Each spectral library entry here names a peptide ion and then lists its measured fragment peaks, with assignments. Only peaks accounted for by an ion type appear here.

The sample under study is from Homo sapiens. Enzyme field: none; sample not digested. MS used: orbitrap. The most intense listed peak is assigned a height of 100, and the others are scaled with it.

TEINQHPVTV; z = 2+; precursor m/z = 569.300
84.044 12 imm. E-H2O
86.097 52 imm. L/I
101.072 7 imm. Q
102.056 9 imm. E
110.072 18 imm. H
118.087 12 y1
201.124 8 y2-H2O
203.103 84 a2
219.135 28 y2
231.098 100 b2
356.194 6 INQ internal
380.166 20 NQH internal
415.257 11 y4
493.253 32 INQH internal
534.306 12 y5-H2O
552.313 7 y5
663.345 4 y6-NH3
723.339 9 b6
794.414 34 y7
907.499 56 y8
919.462 9 b8
P(correct): 99%